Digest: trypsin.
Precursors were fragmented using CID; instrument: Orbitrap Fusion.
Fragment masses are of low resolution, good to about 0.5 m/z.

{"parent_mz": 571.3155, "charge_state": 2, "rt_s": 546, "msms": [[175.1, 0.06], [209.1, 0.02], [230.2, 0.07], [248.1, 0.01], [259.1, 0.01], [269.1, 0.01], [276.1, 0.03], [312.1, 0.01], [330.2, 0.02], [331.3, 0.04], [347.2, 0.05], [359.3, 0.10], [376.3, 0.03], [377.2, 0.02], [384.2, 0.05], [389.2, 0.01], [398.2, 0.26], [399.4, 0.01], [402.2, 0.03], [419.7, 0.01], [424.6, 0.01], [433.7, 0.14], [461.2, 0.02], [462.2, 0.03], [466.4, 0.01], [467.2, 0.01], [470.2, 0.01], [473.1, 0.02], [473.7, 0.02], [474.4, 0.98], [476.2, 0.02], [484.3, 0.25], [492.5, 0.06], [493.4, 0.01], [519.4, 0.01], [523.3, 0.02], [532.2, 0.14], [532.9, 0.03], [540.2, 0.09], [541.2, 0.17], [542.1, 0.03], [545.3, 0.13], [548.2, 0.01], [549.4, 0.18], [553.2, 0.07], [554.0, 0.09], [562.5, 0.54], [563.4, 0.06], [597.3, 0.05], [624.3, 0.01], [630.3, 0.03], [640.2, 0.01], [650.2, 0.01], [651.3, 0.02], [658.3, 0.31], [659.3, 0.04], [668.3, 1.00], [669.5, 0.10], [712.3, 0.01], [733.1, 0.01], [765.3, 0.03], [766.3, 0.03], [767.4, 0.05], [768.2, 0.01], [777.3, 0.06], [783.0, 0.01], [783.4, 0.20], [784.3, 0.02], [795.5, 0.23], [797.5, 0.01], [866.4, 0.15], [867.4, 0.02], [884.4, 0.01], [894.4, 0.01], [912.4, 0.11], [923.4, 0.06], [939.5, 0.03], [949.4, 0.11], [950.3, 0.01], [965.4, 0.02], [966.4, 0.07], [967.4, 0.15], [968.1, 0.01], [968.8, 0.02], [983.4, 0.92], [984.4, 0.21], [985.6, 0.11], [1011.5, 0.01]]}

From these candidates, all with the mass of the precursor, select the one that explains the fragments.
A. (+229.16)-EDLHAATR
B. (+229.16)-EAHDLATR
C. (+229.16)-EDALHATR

Choice C ((+229.16)-EDALHATR). Ion matches (b and y): 13 for A, 13 for B and 16 for C.

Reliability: very strong
Assignments: 175.1 (y1); 276.1 (y2); 330.2 (y3-NH3); 331.3 (a1); 347.2 (y3); 359.3 (b1); 398.2 (b5++); 433.7 (b6++); 474.4 (b2); 484.3 (y4); 545.3 (b3); 562.5 (precursor-H2O++); 597.3 (y5); 630.3 (a4); 658.3 (b4); 659.3 (b4 isotope); 668.3 (y6); 669.5 (y6 isotope); 766.3 (y7-NH3); 783.4 (y7); 784.3 (y7 isotope); 795.5 (b5); 866.4 (b6); 867.4 (b6 isotope); 939.5 (a7); 949.4 (b7-H2O); 950.3 (b7-H2O isotope); 967.4 (b7)